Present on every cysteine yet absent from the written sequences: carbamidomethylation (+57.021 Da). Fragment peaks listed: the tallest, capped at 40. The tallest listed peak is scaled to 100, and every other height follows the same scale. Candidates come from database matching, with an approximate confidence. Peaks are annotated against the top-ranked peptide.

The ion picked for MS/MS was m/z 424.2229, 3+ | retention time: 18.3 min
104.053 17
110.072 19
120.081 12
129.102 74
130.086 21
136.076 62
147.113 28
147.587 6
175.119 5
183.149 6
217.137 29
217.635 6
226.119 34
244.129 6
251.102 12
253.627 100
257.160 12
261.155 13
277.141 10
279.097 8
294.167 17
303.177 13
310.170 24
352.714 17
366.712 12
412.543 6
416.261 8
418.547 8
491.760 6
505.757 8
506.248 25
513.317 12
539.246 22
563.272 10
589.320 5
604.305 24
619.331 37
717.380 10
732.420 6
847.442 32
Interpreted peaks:
* 147.113 = y(1)
* 261.155 = y(2)
* 539.246 = y(4)
* 294.167 = b(2)
* 147.587 = b(2)²⁺
* 506.248 = b(4)
* 253.627 = b(4)²⁺
* 619.331 = b(5)
* 310.170 = b(5)²⁺
* 732.420 = b(6)
* 366.712 = b(6)²⁺
* 847.442 = b(7)
* 505.757 = b(8)²⁺
* 129.102 = y(1)-H2O
* 130.086 = y(1)-NH3
* 244.129 = y(2)-NH3
* 277.141 = b(2)-NH3
* 418.547 = prec-NH3³⁺
* 251.102 = int DY-CO
* 279.097 = int DY
* 110.072 = H immonium
* 136.076 = Y immonium
Peptide: HRPDLIDYNK - 99%
Modified residues: none
Molecular formula: C56H87N17O17
Calculated monoisotopic mass: 1269.6466 Da
Precursor error: +0.2 ppm
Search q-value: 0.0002
Species: Psylliodes chrysocephalus
Neutral mass: 1269.647 Da

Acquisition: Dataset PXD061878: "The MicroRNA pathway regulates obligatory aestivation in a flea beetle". The origin of the sample is Psylliodes chrysocephalus. Recorded for this sample: material: whole body, adult females (pool of 4). Peptides were generated by digestion with trypsin. MS/MS on Q Exactive, fragmentation by HCD.